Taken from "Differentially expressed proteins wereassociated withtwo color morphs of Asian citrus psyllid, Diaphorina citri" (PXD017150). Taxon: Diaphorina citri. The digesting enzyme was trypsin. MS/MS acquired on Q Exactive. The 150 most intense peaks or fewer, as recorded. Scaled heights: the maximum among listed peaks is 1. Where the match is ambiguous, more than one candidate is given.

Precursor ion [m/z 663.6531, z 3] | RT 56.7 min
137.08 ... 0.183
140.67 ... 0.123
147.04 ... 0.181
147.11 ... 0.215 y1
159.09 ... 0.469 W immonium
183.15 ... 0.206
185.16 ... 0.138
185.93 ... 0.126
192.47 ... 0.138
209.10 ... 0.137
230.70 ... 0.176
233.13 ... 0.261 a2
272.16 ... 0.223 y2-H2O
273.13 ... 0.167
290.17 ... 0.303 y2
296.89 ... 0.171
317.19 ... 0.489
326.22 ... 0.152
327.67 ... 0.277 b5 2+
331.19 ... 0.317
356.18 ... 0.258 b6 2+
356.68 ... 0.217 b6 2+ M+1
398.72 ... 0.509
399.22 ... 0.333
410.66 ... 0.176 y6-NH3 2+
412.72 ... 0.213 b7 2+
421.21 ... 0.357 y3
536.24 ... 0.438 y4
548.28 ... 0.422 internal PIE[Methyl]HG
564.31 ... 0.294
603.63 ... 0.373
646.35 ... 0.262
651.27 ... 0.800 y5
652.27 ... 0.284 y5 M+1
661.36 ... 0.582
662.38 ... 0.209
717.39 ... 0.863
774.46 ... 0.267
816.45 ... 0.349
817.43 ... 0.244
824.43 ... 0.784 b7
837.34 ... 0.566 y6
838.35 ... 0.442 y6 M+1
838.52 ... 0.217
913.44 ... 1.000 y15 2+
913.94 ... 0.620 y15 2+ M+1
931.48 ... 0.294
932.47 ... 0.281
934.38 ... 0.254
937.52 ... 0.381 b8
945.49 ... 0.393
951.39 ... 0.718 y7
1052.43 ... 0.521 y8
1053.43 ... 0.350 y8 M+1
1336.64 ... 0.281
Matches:
#1 YPIE[Methyl]HGIITNWDDME[Methyl]K	0.85
Mods: methylation on E4 and methylation on E15
Calculated monoisotopic mass: 1987.9350 Da
Mass error: +1.3 ppm
Matched intensity: 54%
Protein: Actin, muscle isoform X1 (LOC103506086, A0A1S3CVP9)
Taxon: Diaphorina citri
Residues whose order the peaks leave open: P2-H5